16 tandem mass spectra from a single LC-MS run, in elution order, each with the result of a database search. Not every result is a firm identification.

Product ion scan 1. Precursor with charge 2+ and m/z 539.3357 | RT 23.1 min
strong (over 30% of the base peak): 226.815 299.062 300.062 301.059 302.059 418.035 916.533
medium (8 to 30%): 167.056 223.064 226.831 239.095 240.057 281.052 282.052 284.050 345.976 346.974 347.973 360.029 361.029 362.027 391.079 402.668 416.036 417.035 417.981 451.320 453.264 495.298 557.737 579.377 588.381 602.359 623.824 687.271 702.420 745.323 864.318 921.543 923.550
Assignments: nothing assigned
Peptide candidates: not identified

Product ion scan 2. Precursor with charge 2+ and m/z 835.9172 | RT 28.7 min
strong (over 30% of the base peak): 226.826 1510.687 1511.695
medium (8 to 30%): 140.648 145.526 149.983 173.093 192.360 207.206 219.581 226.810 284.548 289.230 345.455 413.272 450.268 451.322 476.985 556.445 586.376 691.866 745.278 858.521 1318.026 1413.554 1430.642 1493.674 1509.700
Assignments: nothing assigned
Peptide candidates: no reliable match

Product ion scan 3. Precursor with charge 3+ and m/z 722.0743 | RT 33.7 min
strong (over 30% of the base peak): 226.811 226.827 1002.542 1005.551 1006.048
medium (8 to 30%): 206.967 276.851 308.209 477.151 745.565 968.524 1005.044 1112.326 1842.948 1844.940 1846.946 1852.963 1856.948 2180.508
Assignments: nothing assigned
Peptide candidates: none found

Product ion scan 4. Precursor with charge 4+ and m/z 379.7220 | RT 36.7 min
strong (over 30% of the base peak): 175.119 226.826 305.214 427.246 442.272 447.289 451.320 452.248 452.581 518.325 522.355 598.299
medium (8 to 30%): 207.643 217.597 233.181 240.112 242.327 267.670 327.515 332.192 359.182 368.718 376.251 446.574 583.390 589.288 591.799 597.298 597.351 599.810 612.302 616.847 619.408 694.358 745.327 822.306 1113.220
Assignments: nothing assigned
Peptide candidates: unidentified

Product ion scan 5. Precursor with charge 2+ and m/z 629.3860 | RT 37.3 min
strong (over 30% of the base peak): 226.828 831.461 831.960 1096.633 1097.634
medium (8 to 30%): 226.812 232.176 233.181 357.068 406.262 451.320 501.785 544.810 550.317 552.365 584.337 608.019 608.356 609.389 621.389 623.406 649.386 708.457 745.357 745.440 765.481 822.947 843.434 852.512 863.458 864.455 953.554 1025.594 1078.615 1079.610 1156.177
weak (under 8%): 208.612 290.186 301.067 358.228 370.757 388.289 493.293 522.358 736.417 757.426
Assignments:
| m/z | ion |
|---|---|
| 406.262 | b1 |
| 451.320 | y1 |
| 493.293 | b2 |
| 522.358 | y2 |
| 550.317 | b3 |
| 609.389 | y3 |
| 621.389 | a4 |
| 649.386 | b4 |
| 708.457 | y4 |
| 736.417 | b5 |
| 765.481 | y5 |
| 852.512 | y6 |
Peptide candidates:
#1 (tmtpro)-TSGVSAK(tmtpro) [probable, 90%]

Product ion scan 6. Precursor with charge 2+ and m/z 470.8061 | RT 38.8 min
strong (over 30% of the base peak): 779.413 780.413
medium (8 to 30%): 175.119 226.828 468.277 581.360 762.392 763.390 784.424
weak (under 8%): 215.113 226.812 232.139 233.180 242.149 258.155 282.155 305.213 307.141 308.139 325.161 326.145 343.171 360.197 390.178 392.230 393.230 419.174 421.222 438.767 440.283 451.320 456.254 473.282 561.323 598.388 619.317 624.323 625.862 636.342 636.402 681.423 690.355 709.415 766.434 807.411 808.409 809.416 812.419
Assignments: nothing assigned
Peptide candidates: not identified

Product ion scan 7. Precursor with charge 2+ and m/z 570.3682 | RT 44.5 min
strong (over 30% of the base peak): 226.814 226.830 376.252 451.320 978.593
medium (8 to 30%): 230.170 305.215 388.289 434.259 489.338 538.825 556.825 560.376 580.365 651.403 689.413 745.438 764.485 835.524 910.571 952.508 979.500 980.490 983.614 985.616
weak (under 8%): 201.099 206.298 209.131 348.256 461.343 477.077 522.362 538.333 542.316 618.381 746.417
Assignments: nothing assigned
Peptide candidates: unknown

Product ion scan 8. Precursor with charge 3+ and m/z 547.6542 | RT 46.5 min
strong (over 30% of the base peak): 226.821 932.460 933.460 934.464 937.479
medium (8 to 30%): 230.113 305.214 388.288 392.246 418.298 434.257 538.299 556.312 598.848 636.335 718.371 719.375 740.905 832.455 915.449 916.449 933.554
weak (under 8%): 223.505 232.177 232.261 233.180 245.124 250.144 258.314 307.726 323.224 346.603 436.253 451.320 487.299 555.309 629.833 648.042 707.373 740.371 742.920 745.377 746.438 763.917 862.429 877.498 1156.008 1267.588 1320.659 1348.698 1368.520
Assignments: nothing assigned
Peptide candidates: none found

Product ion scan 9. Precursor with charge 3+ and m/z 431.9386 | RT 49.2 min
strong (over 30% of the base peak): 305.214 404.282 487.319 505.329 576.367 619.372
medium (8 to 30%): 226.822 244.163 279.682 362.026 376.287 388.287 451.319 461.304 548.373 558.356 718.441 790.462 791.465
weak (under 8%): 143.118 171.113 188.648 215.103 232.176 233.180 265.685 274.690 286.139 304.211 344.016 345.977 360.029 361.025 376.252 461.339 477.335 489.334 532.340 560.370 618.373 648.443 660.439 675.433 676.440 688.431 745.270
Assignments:
| m/z | ion |
|---|---|
| 274.690 | y2^2 |
| 305.214 | intact tag |
| 376.252 | b1 |
| 451.319 | y1 |
| 461.339 | a2 |
| 489.334 | b2 |
| 548.373 | y2 |
| 560.370 | b3 |
Peptide candidates:
#1 (tmtpro)-ALAGEPK(tmtpro) [outside chance, 30%]

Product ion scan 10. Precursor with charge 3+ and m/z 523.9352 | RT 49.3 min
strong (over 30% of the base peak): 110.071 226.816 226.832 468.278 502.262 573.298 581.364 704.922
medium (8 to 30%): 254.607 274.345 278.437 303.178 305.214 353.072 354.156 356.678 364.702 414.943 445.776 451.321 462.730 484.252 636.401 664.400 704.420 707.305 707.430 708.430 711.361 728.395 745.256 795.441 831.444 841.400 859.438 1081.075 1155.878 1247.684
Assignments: nothing assigned
Peptide candidates: no peptide assigned

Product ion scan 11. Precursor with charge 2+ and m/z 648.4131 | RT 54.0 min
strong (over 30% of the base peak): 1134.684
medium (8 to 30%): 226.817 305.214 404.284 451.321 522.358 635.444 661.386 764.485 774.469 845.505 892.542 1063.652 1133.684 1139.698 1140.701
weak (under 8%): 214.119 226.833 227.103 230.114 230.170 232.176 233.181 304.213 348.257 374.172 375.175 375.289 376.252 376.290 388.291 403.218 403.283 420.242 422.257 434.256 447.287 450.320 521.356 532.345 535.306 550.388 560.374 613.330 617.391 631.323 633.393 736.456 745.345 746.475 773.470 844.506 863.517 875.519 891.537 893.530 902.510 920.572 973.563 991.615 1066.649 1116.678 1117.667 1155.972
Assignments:
| m/z | ion |
|---|---|
| 305.214 | intact tag |
| 348.257 | a1 |
| 376.252 | b1 |
| 447.287 | b2 |
| 451.321 | y1 |
| 550.388 | y2 |
| 560.374 | b3 |
| 617.391 | b4 |
| 736.456 | y4 |
| 845.505 | b6 |
| 920.572 | y6 |
Peptide candidates:
#1 (tmtpro)-AALGEVK(tmtpro) [favoured, 80%]

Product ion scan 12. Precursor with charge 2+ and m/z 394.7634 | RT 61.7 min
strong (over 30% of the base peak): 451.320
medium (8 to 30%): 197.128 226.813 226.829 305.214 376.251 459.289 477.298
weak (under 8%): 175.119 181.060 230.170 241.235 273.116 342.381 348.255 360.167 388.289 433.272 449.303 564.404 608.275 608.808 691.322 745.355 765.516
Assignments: nothing assigned
Peptide candidates: no reliable match

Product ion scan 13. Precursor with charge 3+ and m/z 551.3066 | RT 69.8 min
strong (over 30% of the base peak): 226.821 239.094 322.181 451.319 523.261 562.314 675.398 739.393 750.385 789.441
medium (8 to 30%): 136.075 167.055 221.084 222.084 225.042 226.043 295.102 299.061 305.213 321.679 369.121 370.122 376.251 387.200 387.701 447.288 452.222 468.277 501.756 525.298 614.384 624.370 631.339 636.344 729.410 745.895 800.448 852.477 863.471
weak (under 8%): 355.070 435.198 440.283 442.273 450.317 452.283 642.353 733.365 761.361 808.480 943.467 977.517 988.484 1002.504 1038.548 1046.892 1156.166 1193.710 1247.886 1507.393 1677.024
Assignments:
| m/z | ion |
|---|---|
| 136.075 | imm(Y) |
| 305.213 | intact tag |
| 376.251 | b1 |
| 435.198 | y3-17 |
| 447.288 | b2 |
| 452.222 | y3 |
| 523.261 | y4 |
| 562.314 | b3 |
| 636.344 | y5 |
| 675.398 | b4 |
| 733.365 | y6-17 |
| 750.385 | y6 |
| 789.441 | b5 |
| 863.471 | y7 |
| 977.517 | y8 |
Peptide candidates:
#1 (tmtpro)-AADLNINLANYR [secure, 99%]

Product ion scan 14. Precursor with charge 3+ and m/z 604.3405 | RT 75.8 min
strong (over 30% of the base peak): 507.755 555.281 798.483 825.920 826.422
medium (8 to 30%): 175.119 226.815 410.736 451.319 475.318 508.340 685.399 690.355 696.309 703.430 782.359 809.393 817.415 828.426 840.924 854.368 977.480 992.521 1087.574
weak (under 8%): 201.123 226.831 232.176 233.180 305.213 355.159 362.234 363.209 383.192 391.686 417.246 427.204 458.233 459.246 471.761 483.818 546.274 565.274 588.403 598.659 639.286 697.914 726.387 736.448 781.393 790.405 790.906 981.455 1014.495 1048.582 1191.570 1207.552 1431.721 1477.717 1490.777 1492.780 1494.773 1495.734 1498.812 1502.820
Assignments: nothing assigned
Peptide candidates: unknown

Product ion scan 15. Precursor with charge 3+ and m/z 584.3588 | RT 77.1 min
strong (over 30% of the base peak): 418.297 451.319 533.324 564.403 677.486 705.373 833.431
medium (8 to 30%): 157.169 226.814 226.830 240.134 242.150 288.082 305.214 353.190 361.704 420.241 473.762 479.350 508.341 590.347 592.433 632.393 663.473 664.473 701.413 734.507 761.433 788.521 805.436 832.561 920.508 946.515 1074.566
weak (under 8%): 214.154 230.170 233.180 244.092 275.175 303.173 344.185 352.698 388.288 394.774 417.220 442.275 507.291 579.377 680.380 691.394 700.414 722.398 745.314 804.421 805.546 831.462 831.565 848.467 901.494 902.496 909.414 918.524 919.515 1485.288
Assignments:
| m/z | ion |
|---|---|
| 344.185 | b3-17^2 |
| 352.698 | b3^2 |
| 417.220 | b4^2 |
| 451.319 | y1 |
| 473.762 | b5^2 |
| 564.403 | y2 |
| 677.486 | y3 |
| 788.521 | y4-17 |
| 805.436 | a4 |
| 805.546 | y4 |
| 833.431 | b4 |
| 918.524 | a5 |
| 946.515 | b5 |
| 1074.566 | b6 |
Peptide candidates:
#1 (tmtpro)-QDRELQLIK(tmtpro) [favoured, 70%]

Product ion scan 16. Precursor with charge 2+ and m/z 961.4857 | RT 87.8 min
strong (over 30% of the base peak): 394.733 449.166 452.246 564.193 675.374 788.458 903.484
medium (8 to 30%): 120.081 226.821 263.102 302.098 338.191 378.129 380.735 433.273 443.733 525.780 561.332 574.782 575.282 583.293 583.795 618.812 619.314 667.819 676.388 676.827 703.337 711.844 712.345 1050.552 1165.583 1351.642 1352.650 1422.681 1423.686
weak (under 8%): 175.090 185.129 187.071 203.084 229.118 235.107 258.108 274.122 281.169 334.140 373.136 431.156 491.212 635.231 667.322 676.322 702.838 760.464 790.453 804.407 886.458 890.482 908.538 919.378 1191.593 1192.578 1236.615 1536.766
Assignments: nothing assigned
Peptide candidates: no confident match

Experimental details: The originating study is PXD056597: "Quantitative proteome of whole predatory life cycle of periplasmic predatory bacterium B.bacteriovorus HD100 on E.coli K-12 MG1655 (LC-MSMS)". Source organism: Bdellovibrio bacteriovorus HD100. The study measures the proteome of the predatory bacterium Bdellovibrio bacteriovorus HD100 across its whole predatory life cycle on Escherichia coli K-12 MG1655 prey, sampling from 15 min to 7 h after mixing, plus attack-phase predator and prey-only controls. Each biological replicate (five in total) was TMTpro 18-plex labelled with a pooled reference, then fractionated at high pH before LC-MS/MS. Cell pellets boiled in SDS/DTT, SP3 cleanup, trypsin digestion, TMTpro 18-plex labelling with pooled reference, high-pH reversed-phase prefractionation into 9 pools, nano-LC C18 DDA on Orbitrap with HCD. Experimental condition: strain: HD100 and K-12 MG1655; material: cell pellet; genotype: wild type; medium: Ca/HEPES buffer. Proteins were subjected to digestion with trypsin. Instrument | Orbitrap Fusion Lumos.